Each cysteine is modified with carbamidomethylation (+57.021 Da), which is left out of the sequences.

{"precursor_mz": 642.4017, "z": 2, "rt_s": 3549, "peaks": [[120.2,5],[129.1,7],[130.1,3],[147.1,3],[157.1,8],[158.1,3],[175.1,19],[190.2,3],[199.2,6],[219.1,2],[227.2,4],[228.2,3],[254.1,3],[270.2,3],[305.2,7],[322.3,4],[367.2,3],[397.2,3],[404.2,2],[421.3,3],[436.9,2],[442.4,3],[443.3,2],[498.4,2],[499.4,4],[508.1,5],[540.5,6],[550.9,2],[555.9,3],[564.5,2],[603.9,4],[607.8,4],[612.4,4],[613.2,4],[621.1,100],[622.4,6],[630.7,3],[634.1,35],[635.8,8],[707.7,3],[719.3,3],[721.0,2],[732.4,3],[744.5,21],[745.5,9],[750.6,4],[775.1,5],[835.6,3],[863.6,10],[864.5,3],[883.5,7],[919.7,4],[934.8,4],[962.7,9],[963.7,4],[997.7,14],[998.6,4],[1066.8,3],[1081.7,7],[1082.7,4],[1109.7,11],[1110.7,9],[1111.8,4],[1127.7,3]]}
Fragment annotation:
- y1 +R, 175.1
- y2 +F, 322.3
- y3 +V, 421.3
- y6 +PII, 744.5
- y9 +INR, 1127.7
- b2 +[Carbamyl]-LI, 270.2
- b4 +NR, 540.5
- b6 +PI, 750.6
- b7 +I, 863.6
- b8 +V, 962.7
- b9 +F, 1109.7
- y2-17, 305.2
- y3-17, 404.2
- y7-17, 883.5
- y8-17, 997.7
- b3-17, 367.2
- a1, 129.1
- a7, 835.6
- a9, 1081.7
- immonium F, 120.2
- y6 M+1, 745.5
- b7 M+1, 864.5
- b8 M+1, 963.7
- y8-17 M+1, 998.6
Match: [Carbamyl]-LINRPIIVFR [0.80]
Observed mass: 1282.789 Da

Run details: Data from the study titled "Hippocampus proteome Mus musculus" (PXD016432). Sampled organism(s): Mus musculus. Protease: trypsin. These are HCD spectra acquired on Orbitrap Fusion ETD. MS2 resolution: low (0.5 m/z tolerance).